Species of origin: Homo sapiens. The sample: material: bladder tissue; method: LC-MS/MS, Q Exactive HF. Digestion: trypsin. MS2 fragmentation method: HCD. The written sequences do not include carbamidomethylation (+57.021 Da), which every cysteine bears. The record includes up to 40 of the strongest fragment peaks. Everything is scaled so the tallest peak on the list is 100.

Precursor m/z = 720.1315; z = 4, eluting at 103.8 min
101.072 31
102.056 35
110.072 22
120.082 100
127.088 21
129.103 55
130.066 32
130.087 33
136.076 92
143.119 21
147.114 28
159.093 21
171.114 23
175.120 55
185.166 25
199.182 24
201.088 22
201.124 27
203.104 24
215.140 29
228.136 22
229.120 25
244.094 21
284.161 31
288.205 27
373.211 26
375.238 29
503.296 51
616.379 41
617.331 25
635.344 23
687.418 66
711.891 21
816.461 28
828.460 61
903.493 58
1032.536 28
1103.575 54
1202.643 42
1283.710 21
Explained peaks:
175.120 y1+
288.205 y2+
375.238 y3+
503.296 y4+
616.379 y5+
687.418 y6+
816.461 y7+
903.493 y8+
1032.536 y9+
1103.575 y10+
1202.643 y11+
203.104 b2+
373.211 b4+
635.344 b6+
1283.710 y12-H2O+
284.161 b3-H2O+
617.331 b6-H2O+
143.119 VA-CO internal
171.114 VA internal
201.088 EA internal
201.124 TV internal
228.136 IN internal
244.094 NE internal
101.072 Imm-Q
102.056 Imm-E
136.076 Imm-Y
Likeliest peptide: TTVAYVINEASQGQLVVAESEALQSLR selected as M+1
Probability: 90%
PTMs: none | Bonds covered: 14 of 26 | Protein match: Mitogen-activated protein kinase kinase kinase 5 (MAP3K5, Q99683) | Location: 91-117 | Taxon: Homo sapiens | Stretches of unproven order: V3-A4, Y5-V6, I7-V16